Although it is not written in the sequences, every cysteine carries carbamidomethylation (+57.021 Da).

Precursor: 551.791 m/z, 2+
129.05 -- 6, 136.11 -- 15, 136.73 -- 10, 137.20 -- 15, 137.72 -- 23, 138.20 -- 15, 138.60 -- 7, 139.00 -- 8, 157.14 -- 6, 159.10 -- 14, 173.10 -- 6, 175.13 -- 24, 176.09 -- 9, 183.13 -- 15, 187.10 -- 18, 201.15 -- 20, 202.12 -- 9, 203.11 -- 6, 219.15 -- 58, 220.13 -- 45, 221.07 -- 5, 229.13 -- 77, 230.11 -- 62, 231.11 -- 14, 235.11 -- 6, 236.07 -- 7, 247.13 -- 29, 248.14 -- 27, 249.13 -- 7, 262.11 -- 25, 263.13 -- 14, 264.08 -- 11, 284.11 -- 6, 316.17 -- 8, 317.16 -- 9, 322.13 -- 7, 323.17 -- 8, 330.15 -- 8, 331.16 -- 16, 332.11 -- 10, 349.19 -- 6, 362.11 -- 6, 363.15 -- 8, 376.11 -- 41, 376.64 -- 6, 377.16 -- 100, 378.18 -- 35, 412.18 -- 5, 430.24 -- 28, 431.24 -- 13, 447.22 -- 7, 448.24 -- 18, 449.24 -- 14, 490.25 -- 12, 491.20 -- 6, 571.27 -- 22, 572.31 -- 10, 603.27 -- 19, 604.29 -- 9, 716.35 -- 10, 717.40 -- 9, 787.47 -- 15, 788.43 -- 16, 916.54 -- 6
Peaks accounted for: 157.14 is y1-H2O; 159.10 is a2; 175.13 is y1; 187.10 is b2; 262.11 is y2; 316.17 is b3; 377.16 is y3; 378.18 is y3 isotope; 490.25 is y4; 603.27 is y5; 604.29 is y5 isotope; 716.35 is y6; 787.47 is y7; 916.54 is y8
Top candidate: GEEALLLDSR
Chance of being right: 99%
PTMs: none
Molecular formula: C46H79N13O18
Explained intensity: 27%
Backbone bonds with an ion: 8 of 9
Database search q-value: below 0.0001
From protein: Tetratricopeptide TPR_2 (Tery_5036, Q10UX7)
Position in protein: 240-249
Neutral mass: 1101.567 Da
Order taken from the database: G1-E2

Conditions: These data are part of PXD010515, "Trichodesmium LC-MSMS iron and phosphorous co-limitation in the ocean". Species of origin: Trichodesmium erythraeum IMS101. Recorded for this sample: strain: IMS101. Proteins were proteolysed with trypsin. Spectrometer: Orbitrap Fusion. Low-resolution MS/MS; allow 0.5 m/z on fragment masses.